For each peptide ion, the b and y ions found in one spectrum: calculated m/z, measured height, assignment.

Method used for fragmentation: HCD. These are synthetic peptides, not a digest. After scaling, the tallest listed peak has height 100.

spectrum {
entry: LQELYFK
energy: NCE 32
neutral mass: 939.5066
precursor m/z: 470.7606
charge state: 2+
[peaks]
699.371|100 y5
294.181|73 y2
827.430|50 y6
457.245|48 y3
242.150|44 b2
570.329|31 y4
147.113|28 y1
371.193|22 b3
414.219|3 y6(2+)
484.277|1 b4
285.668|1 y4(2+)
647.340|1 b5
}

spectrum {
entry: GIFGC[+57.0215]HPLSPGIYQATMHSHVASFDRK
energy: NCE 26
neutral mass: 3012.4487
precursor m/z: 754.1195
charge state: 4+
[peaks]
743.865|100 y13(2+)
948.455|85 y25(3+)
889.426|85 y15(2+)
807.894|61 y14(2+)
682.339|58 y18(3+)
969.461|44 b9
708.346|43 y12(2+)
593.286|38 y15(3+)
723.378|33 y6
899.432|30 y24(3+)
1236.619|27 b12
618.813|26 b12(2+)
1123.535|25 b11
171.113|25 b2
799.893|24 b15(2+)
562.271|20 b11(2+)
1023.005|19 y18(2+)
974.478|15 y17(2+)
731.344|15 b20(3+)
880.425|15 y23(3+)
652.341|14 y5
657.822|14 y11(2+)
1066.514|14 b10
1066.521|14 y19(2+)
1171.589|14 y21(2+)
303.214|13 y2
764.366|13 b21(3+)
764.374|13 b14(2+)
592.302|13 y10(2+)
781.395|13 y21(3+)
672.292|12 b6
882.429|11 b8
822.447|11 y7
700.345|10 b13(2+)
1046.538|10 y9
147.113|9 y1
711.350|7 y19(3+)
959.506|7 y8
318.181|6 b3
533.761|4 b10(2+)
480.257|4 y8(2+)
496.246|4 y13(3+)
565.309|4 y4
}

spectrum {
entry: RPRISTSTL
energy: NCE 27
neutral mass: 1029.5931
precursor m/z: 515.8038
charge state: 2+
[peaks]
874.499|100 y8
450.257|100 b8(2+)
777.446|50 y7
254.161|50 b2
233.150|44 y2
399.733|36 b7(2+)
132.102|35 y1
356.217|19 b6(2+)
305.693|16 b5(2+)
410.262|15 b3
262.177|15 b4(2+)
}